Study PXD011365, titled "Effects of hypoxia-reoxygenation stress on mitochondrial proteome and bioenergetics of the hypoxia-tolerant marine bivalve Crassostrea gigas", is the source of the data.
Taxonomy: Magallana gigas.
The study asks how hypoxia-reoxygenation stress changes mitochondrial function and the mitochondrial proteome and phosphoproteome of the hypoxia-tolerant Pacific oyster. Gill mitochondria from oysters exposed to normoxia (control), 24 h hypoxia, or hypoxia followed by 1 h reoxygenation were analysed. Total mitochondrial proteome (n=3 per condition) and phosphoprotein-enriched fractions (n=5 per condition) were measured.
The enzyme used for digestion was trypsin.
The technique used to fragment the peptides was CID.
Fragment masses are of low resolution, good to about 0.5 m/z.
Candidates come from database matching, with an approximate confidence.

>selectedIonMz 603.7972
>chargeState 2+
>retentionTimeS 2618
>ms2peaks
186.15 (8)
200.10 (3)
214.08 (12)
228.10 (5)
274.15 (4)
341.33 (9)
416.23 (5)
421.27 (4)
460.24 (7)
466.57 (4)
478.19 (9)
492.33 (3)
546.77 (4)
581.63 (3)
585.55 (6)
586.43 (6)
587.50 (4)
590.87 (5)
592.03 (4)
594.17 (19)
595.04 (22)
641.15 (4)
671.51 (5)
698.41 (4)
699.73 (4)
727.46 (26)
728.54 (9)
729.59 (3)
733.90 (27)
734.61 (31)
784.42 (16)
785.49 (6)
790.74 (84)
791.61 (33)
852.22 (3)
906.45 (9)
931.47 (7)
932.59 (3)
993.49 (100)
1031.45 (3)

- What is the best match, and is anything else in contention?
  NVSDPAMMTLK (confidence 0.99)

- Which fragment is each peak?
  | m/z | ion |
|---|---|
| 186.15 | a2 |
| 214.08 | b2 |
| 416.23 | b4 |
| 492.33 | y4 |
| 546.77 | y10(2+) |
| 595.04 | p-H2O(2+) |
| 698.41 | b7-NH3 |
| 906.45 | y8 |
| 993.49 | y9 |

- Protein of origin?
  Talin-1 (A0A8W8NQ89), residues 2091 to 2101; it is shared, with other genes numbering 6.

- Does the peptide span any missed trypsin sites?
  No site was missed.

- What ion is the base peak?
  The peak at m/z 993.49 comes from y9, that is, the last 9 residues (SDPAMMTLK), charge 1+.

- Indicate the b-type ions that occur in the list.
  b2 and b4.